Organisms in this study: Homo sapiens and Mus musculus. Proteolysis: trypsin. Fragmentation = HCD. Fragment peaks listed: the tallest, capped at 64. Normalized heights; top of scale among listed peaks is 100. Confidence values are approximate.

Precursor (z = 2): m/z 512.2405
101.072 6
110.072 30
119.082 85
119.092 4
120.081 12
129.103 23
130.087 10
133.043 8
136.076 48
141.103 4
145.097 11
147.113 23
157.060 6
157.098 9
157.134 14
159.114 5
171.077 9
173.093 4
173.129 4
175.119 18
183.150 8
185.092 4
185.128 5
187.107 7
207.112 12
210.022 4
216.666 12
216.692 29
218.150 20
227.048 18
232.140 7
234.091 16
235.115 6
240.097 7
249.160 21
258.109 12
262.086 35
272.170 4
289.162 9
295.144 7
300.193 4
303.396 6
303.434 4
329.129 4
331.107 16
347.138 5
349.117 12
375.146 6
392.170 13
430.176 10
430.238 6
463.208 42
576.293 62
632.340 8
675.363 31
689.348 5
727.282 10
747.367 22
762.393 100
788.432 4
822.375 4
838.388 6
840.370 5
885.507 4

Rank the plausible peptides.
TC(cam)SVIAC(cam)GR (0.99)

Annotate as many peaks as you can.
133.043: C(cam) immonium; 175.119: y1; 232.140: y2; 234.091: a2; 262.086: b2; 300.193: internal SVI; 329.129: internal C(cam)SV-H2O; 331.107: b3-H2O; 347.138: internal C(cam)SV; 349.117: b3; 375.146: y3-NH3; 392.170: y3; 430.176: b4-H2O; 463.208: y4; 576.293: y5; 675.363: y6; 762.393: y7

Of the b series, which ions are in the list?
b2 and b3.

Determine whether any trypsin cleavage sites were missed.
None present.